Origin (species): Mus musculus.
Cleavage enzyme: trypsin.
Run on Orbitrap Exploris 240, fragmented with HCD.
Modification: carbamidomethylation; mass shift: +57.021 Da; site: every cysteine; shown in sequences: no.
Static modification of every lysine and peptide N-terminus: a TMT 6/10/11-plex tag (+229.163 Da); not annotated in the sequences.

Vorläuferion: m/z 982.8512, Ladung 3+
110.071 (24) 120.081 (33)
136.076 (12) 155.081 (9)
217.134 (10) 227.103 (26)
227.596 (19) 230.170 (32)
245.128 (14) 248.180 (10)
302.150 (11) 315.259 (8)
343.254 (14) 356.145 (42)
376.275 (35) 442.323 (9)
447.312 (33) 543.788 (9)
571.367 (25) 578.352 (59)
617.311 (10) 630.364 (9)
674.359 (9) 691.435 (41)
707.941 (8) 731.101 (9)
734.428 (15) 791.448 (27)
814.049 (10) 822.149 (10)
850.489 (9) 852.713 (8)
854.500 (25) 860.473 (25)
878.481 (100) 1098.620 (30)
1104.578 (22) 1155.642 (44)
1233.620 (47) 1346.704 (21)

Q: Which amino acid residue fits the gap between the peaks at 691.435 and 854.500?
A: The difference is 163.065, which corresponds to tyrosine (Y), residue mass 163.063.

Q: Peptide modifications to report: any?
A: None to report.

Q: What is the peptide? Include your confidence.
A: IVEYGSPEELLSNMGPFYLMAK
Confidence: 0.99
Alternative assignments: none

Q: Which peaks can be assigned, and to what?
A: {"imm F": 120.08, "imm Y": 136.08, "internal GP": 155.08, "internal PF-CO": 217.13, "internal PE": 227.10, "cleaved tag": 230.17, "internal PF": 245.13, "internal GPF": 302.15, "a1": 315.26, "b1": 343.25, "internal PEE": 356.15, "y1": 376.28, "b2": 442.32, "y2": 447.31, "b3": 571.37, "y3": 578.35, "y4": 691.44, "b4": 734.43, "b5": 791.45, "a6": 850.49, "y5": 854.50, "b6-H2O": 860.47, "b6": 878.48, "y7": 1098.62, "b8": 1104.58, "y8": 1155.64, "b9": 1233.62, "b10": 1346.70}

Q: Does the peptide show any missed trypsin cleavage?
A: None were missed.

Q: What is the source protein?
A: ATP-binding cassette sub-family C member 2 (Abcc2, Q8VI47), residues 1510 to 1531 (shared; other genes: 1).